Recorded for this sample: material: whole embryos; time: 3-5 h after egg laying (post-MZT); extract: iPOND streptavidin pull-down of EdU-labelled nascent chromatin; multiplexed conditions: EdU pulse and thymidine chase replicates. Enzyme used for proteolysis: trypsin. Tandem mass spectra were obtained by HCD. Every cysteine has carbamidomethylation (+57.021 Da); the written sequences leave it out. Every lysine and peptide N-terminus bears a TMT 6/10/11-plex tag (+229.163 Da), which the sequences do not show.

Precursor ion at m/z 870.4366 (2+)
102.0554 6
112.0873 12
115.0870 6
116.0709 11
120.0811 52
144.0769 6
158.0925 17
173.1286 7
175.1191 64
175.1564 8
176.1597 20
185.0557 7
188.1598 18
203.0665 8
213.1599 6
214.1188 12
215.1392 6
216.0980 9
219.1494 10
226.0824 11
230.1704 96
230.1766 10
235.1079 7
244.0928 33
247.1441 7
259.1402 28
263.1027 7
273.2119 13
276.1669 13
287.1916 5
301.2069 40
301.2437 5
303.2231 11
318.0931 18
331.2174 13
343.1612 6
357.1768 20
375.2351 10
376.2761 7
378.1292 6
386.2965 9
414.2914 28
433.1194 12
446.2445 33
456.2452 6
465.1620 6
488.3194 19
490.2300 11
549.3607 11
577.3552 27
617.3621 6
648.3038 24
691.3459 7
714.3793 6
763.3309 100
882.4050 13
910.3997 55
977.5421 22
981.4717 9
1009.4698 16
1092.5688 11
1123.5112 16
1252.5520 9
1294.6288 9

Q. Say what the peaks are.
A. 763.33: b(5)+ | 230.17: tag ion | 175.12: y(1)+ | 910.40: b(6)+ | 120.08: imm F | 244.09: int(NE) | 446.24: b(2)+ | 259.14: y(2)-NH3+ | 648.30: b(4)+ | 977.54: y(8)+ | 357.18: int(NEL) | 488.32: y(4)+ | 318.09: int(DSD) | 158.09: y(1)-NH3+ | 1009.47: b(7)+ | 1123.51: b(8)+ | 331.22: b(1)+ | 276.17: y(2)+ | 882.41: a(6)+ | 214.12: int(VN) | 433.12: int(DSDD) | 112.09: imm R-NH3 | 1092.57: y(9)+ | 226.08: int(NE-H2O) | 303.22: a(1)+ | 490.23: int(FVNE) | 219.15: int(FV-CO) | 375.24: y(3)+ | 216.10: int(NE-CO) | 1252.55: b(9)+ | 981.47: a(7)+ | 1294.63: y(11)+ | 203.07: int(DS) | 235.11: int(DF-CO) | 185.06: int(DS-H2O) | 263.10: int(DF) | 247.14: int(FV) | 213.16: int(LV) | 343.16: int(VNE) | 465.16: int(SDDF) | 617.36: y(5)+ | 714.38: y(6)-NH3+ | 456.25: int(VNEL) | 102.06: imm E | 378.13: int(DDF)

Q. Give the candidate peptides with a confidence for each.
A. TDSDDFVNELVTR, probability 0.99

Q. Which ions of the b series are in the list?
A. b1, b2, b4, b5, b6, b7, b8 and b9.

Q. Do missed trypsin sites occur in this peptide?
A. No missed sites.

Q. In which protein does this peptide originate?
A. GH03795p (Dmel\CG18178, Q9VT38), residues 177 to 189.

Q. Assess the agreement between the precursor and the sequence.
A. The expected m/z is 870.4361, making the error +0.6 ppm.